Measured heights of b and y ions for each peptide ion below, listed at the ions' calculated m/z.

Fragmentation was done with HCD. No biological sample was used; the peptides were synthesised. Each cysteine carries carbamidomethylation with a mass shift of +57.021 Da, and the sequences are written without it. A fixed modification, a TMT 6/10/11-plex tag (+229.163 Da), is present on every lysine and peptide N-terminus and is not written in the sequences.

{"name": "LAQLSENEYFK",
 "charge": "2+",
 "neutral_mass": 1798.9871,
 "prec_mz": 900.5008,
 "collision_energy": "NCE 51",
 "mz_values": [343.2543,376.2757,414.2914,523.3442,542.3500,655.4340,686.4075,742.4661,871.5087],
 "intensity_values": [100,14,68,5,41,6,1,4,1],
 "ion": ["b1","y1","b2","y2","b3","b4","y3","b5","b6"]}

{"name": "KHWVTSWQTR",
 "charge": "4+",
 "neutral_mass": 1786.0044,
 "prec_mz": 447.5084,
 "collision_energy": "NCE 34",
 "mz_values": [175.1190,242.1672,276.1666,294.2177,304.1936,337.2164,362.7471,370.8990,399.9097,404.2252,455.7868,505.3210,555.8448,587.4281,599.3608,677.3365,724.4870,778.3842,877.4526],
 "intensity_values": [12,1,9,5,18,4,100,3,1,22,51,16,7,2,8,18,2,25,2],
 "ion": ["y1","b2^3","y2","b1^2","b3^3","b4^3","b2^2","b5^3","b6^3","y3","b3^2","b4^2","b5^2","b1","b6^2","y5","b2","y6","y7"]}

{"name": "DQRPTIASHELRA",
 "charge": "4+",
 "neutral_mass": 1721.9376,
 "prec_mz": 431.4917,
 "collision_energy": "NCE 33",
 "mz_values": [246.1561,313.1745,315.1821,345.1971,356.6905,359.2401,365.5366,392.2090,412.5613,414.2323,448.7511,455.5755,460.2565,470.7743,473.2557,488.2827,499.2749,506.2929,547.8013,549.8089,618.3383,625.3416,712.3737,783.4108],
 "intensity_values": [5,34,12,100,12,44,2,7,3,23,4,6,35,17,4,71,2,33,5,61,4,18,17,10],
 "ion": ["y2","y5^2","b3^2","b1","y6^2","y3","y10^3","y7^2","b9^3","b5^2","y8^2","b10^3","y12^3","b6^2","b2","y4","y9^2","b7^2","y10^2","b8^2","b9^2","y5","y6","y7"]}

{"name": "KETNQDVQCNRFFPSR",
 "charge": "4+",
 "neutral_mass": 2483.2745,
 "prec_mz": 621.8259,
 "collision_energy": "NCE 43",
 "mz_values": [175.1190,262.1510,294.2177,358.7390,359.2037,409.2628,462.2459,466.2843,506.2722,530.3136,587.4281,587.8270,611.3210,637.3613,653.3406,655.8248,660.3438,701.3906,713.3383,838.4273,1174.6469],
 "intensity_values": [87,7,13,21,33,12,4,24,19,13,7,100,12,11,24,31,6,7,5,4,2],
 "ion": ["y1","y2","b1^2","b2^2","y3","b3^2","y7^2","b4^2","y4","b5^2","b1","b6^2","b11^3","b7^2","y5","y10^2","b12^3","b8^2","y11^2","b10^2","b6"]}

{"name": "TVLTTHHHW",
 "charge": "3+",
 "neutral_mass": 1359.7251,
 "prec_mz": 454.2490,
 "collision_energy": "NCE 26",
 "mz_values": [205.0972,308.6406,342.1561,359.1644,409.6883,430.2863,441.7660,479.2150,510.2954,543.3704,578.8249,616.2739,644.4180,717.3216,745.4657,818.3693,882.5247,1019.5836],
 "intensity_values": [53,22,37,9,13,81,12,25,54,64,100,23,30,30,41,25,43,19],
 "ion": ["y1","y4^2","y2","y5^2","y6^2","b2","b6^2","y3","b7^2","b3","b8^2","y4","b4","y5","b5","y6","b6","b7"]}

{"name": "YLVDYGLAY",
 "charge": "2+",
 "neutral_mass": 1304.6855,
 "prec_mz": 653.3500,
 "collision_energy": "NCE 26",
 "mz_values": [182.0812,253.1183,605.3860,720.4130,883.4763,940.4977,1053.5818,1124.6189],
 "intensity_values": [11,17,4,17,6,100,37,9],
 "ion": ["y1","y2","b3","b4","b5","b6","b7","b8"]}

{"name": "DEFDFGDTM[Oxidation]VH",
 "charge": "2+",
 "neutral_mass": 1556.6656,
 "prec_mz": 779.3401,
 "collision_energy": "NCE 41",
 "mz_values": [156.0768,255.1452,345.1971,474.2397,621.3082,736.3351,883.4035,940.4250,1055.4519,1156.4996],
 "intensity_values": [87,10,16,23,16,100,18,14,55,11],
 "ion": ["y1","y2","b1","b2","b3","b4","b5","b6","b7","b8"]}

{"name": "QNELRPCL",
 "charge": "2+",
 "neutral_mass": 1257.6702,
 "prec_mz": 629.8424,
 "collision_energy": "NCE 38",
 "mz_values": [132.1019,292.1326,358.2288,389.1853,435.7534,472.2717,545.2864,564.2951,601.3143,658.3705,714.3984,787.4131,901.4560],
 "intensity_values": [3,34,35,87,57,28,22,4,100,57,38,10,24],
 "ion": ["y1","y2","b1","y3","b5^2","b2","y4","b7^2","b3","y5","b4","y6","y7"]}

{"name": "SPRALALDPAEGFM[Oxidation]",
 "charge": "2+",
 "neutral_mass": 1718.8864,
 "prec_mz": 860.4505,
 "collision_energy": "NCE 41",
 "mz_values": [166.0532,313.1216,317.2022,370.1431,469.8029,527.3163,570.3561,575.8427,611.3613,641.3932,667.2756,675.8826,704.3933,754.4773,825.5144,938.5984,1053.6254,1221.7153,1350.7579],
 "intensity_values": [43,11,11,2,6,100,3,8,7,2,1,6,4,2,5,4,31,1,1],
 "ion": ["y1","y2","b1","y3","b7^2","b8^2","b3","b9^2","b10^2","b4","y6","b11^2","b12^2","b5","b6","b7","b8","b10","b11"]}

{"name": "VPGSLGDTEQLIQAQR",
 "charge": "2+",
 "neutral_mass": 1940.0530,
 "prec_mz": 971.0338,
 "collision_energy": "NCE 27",
 "mz_values": [175.1190,329.2386,502.2732,806.9181,855.4774,856.4999,1086.5902,1612.8290],
 "intensity_values": [4,100,4,36,8,4,8,16],
 "ion": ["y1","b1","y4","y15^2","b7","y7","y9","y15"]}